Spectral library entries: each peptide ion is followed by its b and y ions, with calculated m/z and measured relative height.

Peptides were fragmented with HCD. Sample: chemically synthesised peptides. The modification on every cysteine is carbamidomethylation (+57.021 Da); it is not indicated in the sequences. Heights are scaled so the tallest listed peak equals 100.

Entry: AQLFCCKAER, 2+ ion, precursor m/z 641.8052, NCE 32
175.12 16 y1
200.10 100 b2
304.16 5 y2
313.19 26 b3
375.20 13 y3
412.18 12 y6++
460.26 2 b4
485.72 24 y7++
503.29 8 y4
542.26 37 y8++
606.29 7 y9++
663.32 22 y5
823.35 53 y6
970.42 71 y7
979.45 1 b8
1083.51 58 y8
1108.49 1 b9

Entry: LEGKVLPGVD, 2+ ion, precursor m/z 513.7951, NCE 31
134.04 32 y1
233.11 18 y2
243.13 34 b2
387.19 81 y4
500.27 15 y5
527.32 27 b5
640.40 32 b6
784.46 50 y8
794.48 100 b8
893.55 11 b9
913.50 18 y9

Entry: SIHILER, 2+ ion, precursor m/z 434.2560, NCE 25
175.12 4 y1
201.12 3 b2
304.16 2 y2
334.20 100 y5++
338.18 14 b3
390.74 4 y6++
417.25 15 y3
451.27 3 b4
530.33 27 y4
667.39 25 y5

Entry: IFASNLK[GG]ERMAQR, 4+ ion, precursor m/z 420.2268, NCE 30
175.12 9 y1
261.16 8 b2
331.18 5 y5++
332.20 2 b3
374.21 2 y3
382.55 2 y8+++
395.70 29 y6++
435.56 3 b10+++
449.57 2 y10+++
473.25 3 y11+++
505.26 4 y4
516.77 45 y7++
522.27 3 y12+++
533.27 2 b5
573.31 25 y8++
630.34 33 y9++
646.36 4 b6
652.84 5 b10++
673.85 100 y10++
709.37 48 y11++

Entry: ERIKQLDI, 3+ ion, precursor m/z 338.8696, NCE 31
132.10 11 y1
247.13 24 y2
264.17 8 b4++
286.15 37 b2
328.20 26 b5++
384.74 36 b6++
399.24 32 b3
442.25 9 b7++
527.33 100 b4
655.39 45 b5

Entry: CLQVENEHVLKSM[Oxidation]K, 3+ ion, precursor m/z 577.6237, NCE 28
147.11 4 y1
274.12 31 b2
381.18 7 y3
402.18 18 b3
429.75 5 y7++
494.27 2 y8++
501.25 4 b4
505.72 5 b8++
509.28 4 y4
551.29 9 y9++
615.81 29 y10++
622.36 8 y5
630.29 2 b5
665.35 63 y11++
729.37 100 y12++
785.92 11 y13++
858.49 3 y7
1230.61 1 y10

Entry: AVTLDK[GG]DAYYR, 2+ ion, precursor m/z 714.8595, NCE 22
171.11 10 b2
175.12 6 y1
272.16 14 b3
338.18 16 y2
385.24 4 b4
500.27 5 b5
501.25 12 y3
522.74 5 y7++
572.28 12 y4
579.28 22 y8++
629.81 100 y9++
679.34 5 y10++
687.31 16 y5
742.41 8 b6
857.44 6 b7
928.47 9 b8
929.45 17 y6
1044.47 36 y7
1091.54 11 b9
1157.56 15 y8
1254.60 8 b10
1258.61 18 y9

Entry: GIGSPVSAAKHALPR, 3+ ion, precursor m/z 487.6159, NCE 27
171.11 11 b2
175.12 1 y1
228.13 4 b3
272.17 3 y2
297.18 2 y5++
315.17 4 b4
385.26 2 y3
456.29 4 y4
475.78 8 y9++
525.31 3 y10++
573.84 64 y11++
593.35 9 y5
617.36 8 y12++
645.87 100 y13++
721.45 3 y6
792.48 3 y7
863.52 2 y8
950.55 6 y9

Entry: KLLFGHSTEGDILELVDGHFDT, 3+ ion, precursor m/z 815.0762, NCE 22
120.07 8 y1
355.27 3 b3
507.27 5 b9++
519.22 3 y4
573.28 8 y10++
576.24 13 y5
593.30 51 b11++
649.84 82 b12++
691.27 33 y6
706.38 67 b13++
770.90 100 b14++
790.34 46 y7
827.45 59 b15++
876.98 23 b16++
903.42 36 y8
934.49 15 b17++
1031.53 5 b19++
1032.46 36 y9
1044.98 3 y19++
1101.52 3 y20++
1105.07 3 b20++
1145.55 18 y10
1158.06 3 y21++
1162.58 10 b21++
1185.59 5 b11
1298.67 5 b12